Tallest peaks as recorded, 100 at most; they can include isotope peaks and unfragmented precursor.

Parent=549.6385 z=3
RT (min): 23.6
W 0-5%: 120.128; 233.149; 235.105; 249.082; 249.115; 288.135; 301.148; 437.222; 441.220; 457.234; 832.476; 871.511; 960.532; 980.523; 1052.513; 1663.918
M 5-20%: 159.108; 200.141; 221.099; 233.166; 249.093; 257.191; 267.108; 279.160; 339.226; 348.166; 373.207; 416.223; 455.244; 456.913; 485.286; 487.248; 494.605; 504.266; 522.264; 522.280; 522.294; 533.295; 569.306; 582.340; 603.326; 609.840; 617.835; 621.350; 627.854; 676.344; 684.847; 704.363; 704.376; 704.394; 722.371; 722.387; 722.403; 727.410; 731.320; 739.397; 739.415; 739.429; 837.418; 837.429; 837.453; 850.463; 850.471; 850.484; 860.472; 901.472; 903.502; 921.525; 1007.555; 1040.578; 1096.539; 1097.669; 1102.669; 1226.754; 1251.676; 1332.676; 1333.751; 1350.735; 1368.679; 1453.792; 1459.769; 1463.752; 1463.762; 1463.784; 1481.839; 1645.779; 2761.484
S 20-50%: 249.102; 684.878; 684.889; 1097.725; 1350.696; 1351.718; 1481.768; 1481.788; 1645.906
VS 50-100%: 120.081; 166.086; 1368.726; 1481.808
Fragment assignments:
166.086 → y1 +F
267.108 → b2 +EH
522.280 → b4 +VR
621.350 → b5 +V
722.387 → b6 +T
850.484 → b7 +K
921.525 → b8 +A
627.854 → b11²⁺ +FSV
1368.726 → b12 +N
684.878 → b12²⁺
1481.808 → b13 +I
249.102 → b2-H2O
348.166 → b3-H2O
504.266 → b4-H2O
603.326 → b5-H2O
704.376 → b6-H2O
832.476 → b7-H2O
903.502 → b8-H2O
569.306 → b10-H2O²⁺
1350.735 → b12-H2O
1351.718 → b12-NH3
1463.784 → b13-H2O
200.141 → internal KA
235.105 → internal FS
301.148 → internal SVN
120.081 → immonium F
Likeliest peptide: EHVRVTKAFSVNIF
Match confidence: near certain, 99%
Chemical formula: C76H119N21O20; Theoretical neutral mass: 1645.8940 Da; Error: -0.2 ppm; Source protein: Lysosome-associated membrane glycoprotein 1 (LAMP1, P11279); Organism: Homo sapiens; Observed mass: 1645.894 Da; Order taken from the database: E1-H2, V3-R4, F9-V11

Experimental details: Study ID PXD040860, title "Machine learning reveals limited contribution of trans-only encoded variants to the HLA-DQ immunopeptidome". In terms of species, the sample is from Homo sapiens. Recorded for this sample: run type: fraction series; strain: IHW09052; material: HLA-homozygous B lymphoblastoid cells; medium: RPMI with 15% fetal bovine serum and sodium pyruvate; extract: HLA-DQ-bound peptides (SPVL3 antibody affinity eluate); fraction: RP-HPLC fraction 23. Take into account that no protease digestion was applied to these peptides. Acquisition was done on TripleTOF 5600.